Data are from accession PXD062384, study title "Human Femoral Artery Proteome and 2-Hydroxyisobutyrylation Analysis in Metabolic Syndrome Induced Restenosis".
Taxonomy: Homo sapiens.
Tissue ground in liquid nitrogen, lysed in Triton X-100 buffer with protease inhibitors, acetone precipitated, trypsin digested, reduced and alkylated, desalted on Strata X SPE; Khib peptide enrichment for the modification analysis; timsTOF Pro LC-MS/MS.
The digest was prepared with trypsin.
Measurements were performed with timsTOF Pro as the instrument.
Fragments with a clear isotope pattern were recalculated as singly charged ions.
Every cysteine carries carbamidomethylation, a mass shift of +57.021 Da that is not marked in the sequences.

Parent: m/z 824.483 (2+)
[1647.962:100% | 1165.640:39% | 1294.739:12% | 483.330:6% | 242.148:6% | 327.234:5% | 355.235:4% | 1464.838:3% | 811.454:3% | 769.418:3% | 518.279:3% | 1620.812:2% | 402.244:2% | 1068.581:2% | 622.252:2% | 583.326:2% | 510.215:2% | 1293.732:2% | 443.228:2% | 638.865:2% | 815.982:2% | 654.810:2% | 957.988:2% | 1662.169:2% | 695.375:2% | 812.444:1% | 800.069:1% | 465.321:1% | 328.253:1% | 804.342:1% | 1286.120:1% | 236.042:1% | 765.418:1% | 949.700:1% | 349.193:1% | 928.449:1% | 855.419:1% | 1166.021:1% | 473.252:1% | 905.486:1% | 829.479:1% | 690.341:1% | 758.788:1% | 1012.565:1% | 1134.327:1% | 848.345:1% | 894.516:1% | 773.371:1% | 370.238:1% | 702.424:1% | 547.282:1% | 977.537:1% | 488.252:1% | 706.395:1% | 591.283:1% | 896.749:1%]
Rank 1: LAGLKPGTVYFVQVR
Estimated confidence: probable
Chemical formula: C78H126N20O19
Explained intensity: 69%
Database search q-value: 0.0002
Source protein: Cytokine receptor-like factor 1 (CRLF1, O75462)
Location: 298-312
Precursor neutral mass: 1646.951 Da
Residues whose order the peaks leave open: L1-G3, G7-V9, Y10-V12, Q13-R15
Peaks accounted for: 242.15 b3; 355.24 b4; 402.24 y3; 465.32 b5-H2O; 483.33 b5; 583.33 y10^2; 638.87 y11-NH3^2; 811.45 y6; 815.98 precursor-NH3^2; 1068.58 y9; 1165.64 y10; 1293.73 y11; 1647.96 precursor